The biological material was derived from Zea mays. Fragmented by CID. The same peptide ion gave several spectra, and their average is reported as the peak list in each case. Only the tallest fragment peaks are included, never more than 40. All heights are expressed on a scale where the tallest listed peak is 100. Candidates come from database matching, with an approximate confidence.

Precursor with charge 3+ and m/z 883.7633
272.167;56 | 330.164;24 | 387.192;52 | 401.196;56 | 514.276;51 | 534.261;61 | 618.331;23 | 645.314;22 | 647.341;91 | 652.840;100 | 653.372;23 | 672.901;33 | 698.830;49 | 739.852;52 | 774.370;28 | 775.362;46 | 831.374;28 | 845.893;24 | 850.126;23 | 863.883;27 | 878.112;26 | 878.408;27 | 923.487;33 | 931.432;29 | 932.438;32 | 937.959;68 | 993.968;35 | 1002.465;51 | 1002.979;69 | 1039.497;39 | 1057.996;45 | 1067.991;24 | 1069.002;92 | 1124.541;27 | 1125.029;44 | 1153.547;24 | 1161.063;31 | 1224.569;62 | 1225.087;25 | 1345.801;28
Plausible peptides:
  TVEALMEGKPN[+0.9840]PEVDN[+0.9840]YLLFDPR | 99%
Formula: C118H181N27O40S; Calculated monoisotopic mass: 2648.2680 Da; Bonds covered: 15 of 22
Annotated peaks:
272.167;56 "y2" | 330.164;24 "b3" | 387.192;52 "y3" | 401.196;56 "b4" | 514.276;51 "b5" | 534.261;61 "y4" | 618.331;23 "unassigned" | 645.314;22 "b6" | 647.341;91 "y5" | 652.840;100 "unassigned" | 653.372;23 "unassigned" | 672.901;33 "unassigned" | 698.830;49 "unassigned" | 739.852;52 "y12²⁺" | 774.370;28 "b7" | 775.362;46 "unassigned" | 831.374;28 "b8" | 845.893;24 "y14²⁺" | 850.126;23 "unassigned" | 863.883;27 "b16²⁺" | 878.112;26 "unassigned" | 878.408;27 "unassigned" | 923.487;33 "y7" | 931.432;29 "unassigned" | 932.438;32 "unassigned" | 937.959;68 "unassigned" | 993.968;35 "y17-H2O²⁺" | 1002.465;51 "unassigned" | 1002.979;69 "y17²⁺" | 1039.497;39 "b10-NH3" | 1057.996;45 "unassigned" | 1067.991;24 "unassigned" | 1069.002;92 "unassigned" | 1124.541;27 "unassigned" | 1125.029;44 "y19²⁺" | 1153.547;24 "y9" | 1161.063;31 "unassigned" | 1224.569;62 "unassigned" | 1225.087;25 "y21²⁺" | 1345.801;28 "unassigned"